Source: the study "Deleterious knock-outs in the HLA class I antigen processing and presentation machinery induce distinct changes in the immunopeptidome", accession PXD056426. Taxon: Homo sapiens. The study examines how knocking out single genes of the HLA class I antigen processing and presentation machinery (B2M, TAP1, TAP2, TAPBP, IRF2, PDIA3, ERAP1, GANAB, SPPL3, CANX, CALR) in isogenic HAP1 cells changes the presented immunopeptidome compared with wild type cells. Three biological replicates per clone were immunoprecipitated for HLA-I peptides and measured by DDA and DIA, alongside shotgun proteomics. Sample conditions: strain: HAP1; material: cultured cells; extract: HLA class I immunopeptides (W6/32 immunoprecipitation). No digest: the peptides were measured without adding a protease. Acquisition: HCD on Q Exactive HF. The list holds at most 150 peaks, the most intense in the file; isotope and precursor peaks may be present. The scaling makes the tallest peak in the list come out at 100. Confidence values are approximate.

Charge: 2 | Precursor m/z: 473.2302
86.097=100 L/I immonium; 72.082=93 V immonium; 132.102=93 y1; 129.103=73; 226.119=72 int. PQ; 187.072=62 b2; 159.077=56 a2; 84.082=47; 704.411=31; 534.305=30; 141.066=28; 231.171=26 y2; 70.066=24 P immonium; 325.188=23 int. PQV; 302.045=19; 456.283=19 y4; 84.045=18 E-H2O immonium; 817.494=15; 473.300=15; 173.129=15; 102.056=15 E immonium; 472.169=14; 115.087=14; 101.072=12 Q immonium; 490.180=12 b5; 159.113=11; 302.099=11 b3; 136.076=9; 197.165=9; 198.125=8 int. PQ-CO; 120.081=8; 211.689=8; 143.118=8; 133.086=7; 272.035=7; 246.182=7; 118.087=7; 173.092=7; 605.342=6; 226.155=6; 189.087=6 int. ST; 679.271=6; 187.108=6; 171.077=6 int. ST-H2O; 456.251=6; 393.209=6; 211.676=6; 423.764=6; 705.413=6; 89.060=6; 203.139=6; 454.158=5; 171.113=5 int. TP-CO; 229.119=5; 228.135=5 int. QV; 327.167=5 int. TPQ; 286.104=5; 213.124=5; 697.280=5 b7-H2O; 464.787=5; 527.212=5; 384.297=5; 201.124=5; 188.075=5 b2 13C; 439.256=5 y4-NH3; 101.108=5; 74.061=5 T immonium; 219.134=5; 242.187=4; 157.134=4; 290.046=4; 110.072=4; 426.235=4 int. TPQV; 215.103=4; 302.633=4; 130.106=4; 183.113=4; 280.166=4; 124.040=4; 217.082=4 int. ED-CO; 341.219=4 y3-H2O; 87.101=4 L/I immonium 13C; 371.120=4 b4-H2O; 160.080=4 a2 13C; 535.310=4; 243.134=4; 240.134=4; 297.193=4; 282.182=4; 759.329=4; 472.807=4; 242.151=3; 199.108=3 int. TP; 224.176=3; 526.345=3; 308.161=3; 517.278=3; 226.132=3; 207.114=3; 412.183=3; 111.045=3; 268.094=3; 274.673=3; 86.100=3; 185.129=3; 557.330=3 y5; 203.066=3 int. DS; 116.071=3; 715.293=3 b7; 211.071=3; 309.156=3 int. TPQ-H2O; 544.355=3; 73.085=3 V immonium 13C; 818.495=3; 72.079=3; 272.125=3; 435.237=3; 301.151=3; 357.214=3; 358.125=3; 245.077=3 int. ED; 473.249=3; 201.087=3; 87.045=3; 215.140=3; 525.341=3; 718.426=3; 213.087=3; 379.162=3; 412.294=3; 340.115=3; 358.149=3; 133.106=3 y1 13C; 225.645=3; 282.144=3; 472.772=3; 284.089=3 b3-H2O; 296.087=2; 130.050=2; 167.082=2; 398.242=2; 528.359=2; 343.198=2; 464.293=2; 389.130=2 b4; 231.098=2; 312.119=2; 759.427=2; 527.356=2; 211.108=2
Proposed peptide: GEDSTPQVL - 99%
PTMs: none | Chemical formula: C39H64N10O17 | Precursor mass error: +0.8 ppm | Share of listed intensity explained: 51% | Bonds covered: 6 of 8 | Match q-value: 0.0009 | Taxon: Homo sapiens | Stretches of unproven order: G1-E2, P6-Q7